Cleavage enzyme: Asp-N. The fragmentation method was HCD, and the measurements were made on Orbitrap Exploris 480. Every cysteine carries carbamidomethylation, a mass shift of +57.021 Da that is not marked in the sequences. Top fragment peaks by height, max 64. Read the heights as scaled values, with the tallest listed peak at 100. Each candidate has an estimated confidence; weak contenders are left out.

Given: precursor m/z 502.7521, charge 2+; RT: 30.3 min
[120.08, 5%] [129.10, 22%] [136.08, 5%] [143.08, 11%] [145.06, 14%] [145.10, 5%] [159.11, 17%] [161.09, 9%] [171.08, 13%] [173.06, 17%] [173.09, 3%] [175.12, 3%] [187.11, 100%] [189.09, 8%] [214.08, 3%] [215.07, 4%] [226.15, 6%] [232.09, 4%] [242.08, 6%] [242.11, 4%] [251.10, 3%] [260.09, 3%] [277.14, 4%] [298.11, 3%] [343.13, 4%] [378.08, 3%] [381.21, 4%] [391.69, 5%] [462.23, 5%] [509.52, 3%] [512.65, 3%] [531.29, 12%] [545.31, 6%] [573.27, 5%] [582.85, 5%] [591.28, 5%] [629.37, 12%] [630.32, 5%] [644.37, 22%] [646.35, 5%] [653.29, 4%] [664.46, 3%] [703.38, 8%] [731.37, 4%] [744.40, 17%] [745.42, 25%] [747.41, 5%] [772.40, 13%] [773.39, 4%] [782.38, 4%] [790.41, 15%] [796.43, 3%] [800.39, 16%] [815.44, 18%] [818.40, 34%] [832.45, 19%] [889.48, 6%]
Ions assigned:
mz,ion
187.11,y2 +PA
531.29,y5 +RTS
644.37,y6 +L
745.42,y7 +T
832.45,y8 +S
889.48,y9 +G
173.06,b2 +DG
260.09,b3 +S
630.32,b6 +TLR
731.37,b7 +T
818.40,b8 +S
242.08,b3-H2O
343.13,b4-H2O
800.39,b8-H2O
145.06,a2
232.09,a3
703.38,a7
790.41,a8
161.09,ST-CO internal
171.08,ST-H2O internal
189.09,ST internal
Possible peptides:
- DGSTLRTSPA (prob. 0.99)
Formula: C40H69N13O17
Calculated monoisotopic mass: 1003.4934 Da
Precursor error: -3.8 ppm
Bond coverage: 8 of 9
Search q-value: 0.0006
Species: Trichoplusia ni
Residues whose order the peaks leave open: P9-A10